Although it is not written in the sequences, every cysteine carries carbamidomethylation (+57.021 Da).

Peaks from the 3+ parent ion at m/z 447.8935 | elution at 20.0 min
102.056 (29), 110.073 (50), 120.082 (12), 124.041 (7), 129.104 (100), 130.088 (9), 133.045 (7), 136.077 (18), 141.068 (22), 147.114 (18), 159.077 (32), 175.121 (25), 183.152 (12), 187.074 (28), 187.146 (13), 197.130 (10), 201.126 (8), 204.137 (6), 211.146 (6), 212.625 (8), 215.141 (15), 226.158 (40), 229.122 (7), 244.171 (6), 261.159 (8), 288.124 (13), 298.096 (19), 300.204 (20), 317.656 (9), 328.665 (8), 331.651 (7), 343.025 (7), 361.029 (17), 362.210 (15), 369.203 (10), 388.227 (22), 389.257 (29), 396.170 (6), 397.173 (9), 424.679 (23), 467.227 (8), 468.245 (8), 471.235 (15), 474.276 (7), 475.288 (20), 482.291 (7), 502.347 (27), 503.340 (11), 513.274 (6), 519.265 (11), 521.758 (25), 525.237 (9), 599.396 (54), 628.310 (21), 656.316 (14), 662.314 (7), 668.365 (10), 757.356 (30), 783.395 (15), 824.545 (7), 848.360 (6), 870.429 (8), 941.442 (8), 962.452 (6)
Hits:
1) GEITGEVHMPSGK (99%)
Share of listed intensity explained: 37%
Protein match: Filamin-B (FLNB, O75369)
Location: 1758-1770
Measured neutral mass: 1340.659 Da
Residues whose order the peaks leave open: G1-E2, G5-V7, P10-S11
Ions assigned:
129.104  y1-H2O
110.073  imm(H)
159.077  a2
102.056  imm(E)
187.074  b2
521.758  y10++
388.227  y4
147.114  y1
471.235  y9++
656.316  y6
288.124  internal TGE
519.265  y5
369.203  y7-H2O++
130.088  y1-NH3
328.665  y6++
204.137  y2

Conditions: This one is from Homo sapiens. Proteins were cut into peptides with trypsin. Acquisition: HCD on Q Exactive.